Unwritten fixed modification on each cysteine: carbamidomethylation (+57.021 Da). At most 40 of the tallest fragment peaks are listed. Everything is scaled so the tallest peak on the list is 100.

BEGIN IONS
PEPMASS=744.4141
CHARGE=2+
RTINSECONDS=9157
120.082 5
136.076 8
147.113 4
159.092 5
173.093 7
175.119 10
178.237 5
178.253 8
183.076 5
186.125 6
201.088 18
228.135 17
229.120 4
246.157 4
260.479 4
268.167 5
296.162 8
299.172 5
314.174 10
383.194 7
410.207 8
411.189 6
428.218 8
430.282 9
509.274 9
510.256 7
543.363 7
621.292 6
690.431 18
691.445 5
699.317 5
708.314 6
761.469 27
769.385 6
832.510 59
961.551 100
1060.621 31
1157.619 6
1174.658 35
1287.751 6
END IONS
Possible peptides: {"EALNVEAAFLAIAR": 0.99}
Molecular formula: C67H110N18O20 | Theoretical neutral mass: 1486.8144 Da | Mass error: -0.5 ppm | Explained intensity: 84% | From protein: Ras-related protein Rab-7a (rab-7, Q23146) | Taxon: Caenorhabditis elegans | Neutral mass: 1486.814 Da | Residues the ladder does not order: E1-A2, A11-I12
Fragment ions: Imm-F (120.082) | a2 (173.093) | y1 (175.119) | b2-H2O (183.076) | b2 (201.088) | internal LN (228.135) | internal VE (229.120) | y2 (246.157) | b3-H2O (296.162) | internal ALN (299.172) | b3 (314.174) | b4-H2O (410.207) | b4-NH3 (411.189) | b4 (428.218) | y4 (430.282) | b5-H2O (509.274) | b5-NH3 (510.256) | y5 (543.363) | y6 (690.431) | y7 (761.469) | y8 (832.510) | y9 (961.551) | y10 (1060.621) | y11-NH3 (1157.619) | y11 (1174.658) | y12 (1287.751)

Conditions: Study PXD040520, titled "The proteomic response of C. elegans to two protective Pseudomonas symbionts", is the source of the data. This one is from Caenorhabditis elegans. Conditions of this sample: material: whole body; genotype: wild type; treatment: Pseudomonas lurida MYb11; time: 12 h post L4 (young adult); medium: peptone-free medium plates. The digesting enzyme was trypsin. How were the spectra acquired? On Orbitrap Fusion Lumos, using HCD.